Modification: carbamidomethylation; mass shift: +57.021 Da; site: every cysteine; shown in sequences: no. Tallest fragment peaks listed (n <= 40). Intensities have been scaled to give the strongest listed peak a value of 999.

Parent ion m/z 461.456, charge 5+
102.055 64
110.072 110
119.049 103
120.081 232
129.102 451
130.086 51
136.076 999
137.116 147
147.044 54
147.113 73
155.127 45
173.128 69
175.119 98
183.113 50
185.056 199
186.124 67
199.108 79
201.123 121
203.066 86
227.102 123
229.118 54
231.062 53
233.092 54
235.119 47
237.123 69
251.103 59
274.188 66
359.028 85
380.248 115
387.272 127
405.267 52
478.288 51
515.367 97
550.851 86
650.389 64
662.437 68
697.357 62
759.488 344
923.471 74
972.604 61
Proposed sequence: YDDPEVQKDIKNVPFKIVR
P(correct): 99%
Modifications: none; Molecular formula: C105H167N27O31; Share of listed intensity explained: 63%; Cleavages seen: 9 of 18; From protein: Stress-70 protein, mitochondrial (HSPA9, P38646); Measured neutral mass: 2302.244 Da
Peak annotations:
102.06  imm(E)
120.08  imm(F)
136.08  imm(Y)
175.12  y1+
199.11  internal-PE-CO
201.12  internal-EV-CO
203.07  internal-DD-CO
227.10  internal-PE
229.12  internal-EV
231.06  internal-DD
251.10  a2+
274.19  y2+
380.25  y6++
387.27  y3+
405.27  y10+++
478.29  y8-NH3++
515.37  y4+
550.85  y9++
662.44  y5+
697.36  internal-PEVQKD
759.49  y6+
972.60  y8+

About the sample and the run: Sample from Homo sapiens. Sample conditions: material: breast tumour tissue (FFPE) spiked with super-SILAC mix. The digestion used trypsin. Fragmentation method: HCD.